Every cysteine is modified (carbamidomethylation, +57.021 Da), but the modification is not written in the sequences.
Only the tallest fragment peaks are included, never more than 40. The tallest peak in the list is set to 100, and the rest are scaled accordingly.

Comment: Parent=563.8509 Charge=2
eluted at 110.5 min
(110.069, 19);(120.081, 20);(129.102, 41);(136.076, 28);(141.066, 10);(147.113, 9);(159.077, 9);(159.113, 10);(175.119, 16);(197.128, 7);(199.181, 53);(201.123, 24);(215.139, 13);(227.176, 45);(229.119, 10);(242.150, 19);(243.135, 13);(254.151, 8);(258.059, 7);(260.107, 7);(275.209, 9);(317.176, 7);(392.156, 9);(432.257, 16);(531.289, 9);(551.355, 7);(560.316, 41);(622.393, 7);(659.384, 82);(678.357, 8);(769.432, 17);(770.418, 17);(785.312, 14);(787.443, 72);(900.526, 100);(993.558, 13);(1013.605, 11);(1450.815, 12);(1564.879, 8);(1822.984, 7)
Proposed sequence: LLLQVQAVSR
Confidence: 99%
PTMs: none
Calculated monoisotopic mass: 1125.6870 Da
Precursor mass error: +0.2 ppm
Cleavages seen: 7 of 9
Neutral mass: 1125.687 Da
Order taken from the database: A7-S9
Peak annotations: y1 at 175.119, y4 at 432.257, y5 at 560.316, y6 at 659.384, y7 at 787.443, y8 at 900.526, y9 at 1013.605, b2 at 227.176, y7-H2O at 769.432, y7-NH3 at 770.418, a2 at 199.181, int(LQ) at 242.150

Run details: Conditions of this sample: organism: Cuerna striata; material: spermatostyles (pooled from several males); extract: SDS-PAGE gel slice, in-gel tryptic digest; fraction: gel slice 4. Protease: trypsin. The mass spectrometer used for acquisition was Orbitrap Fusion Lumos.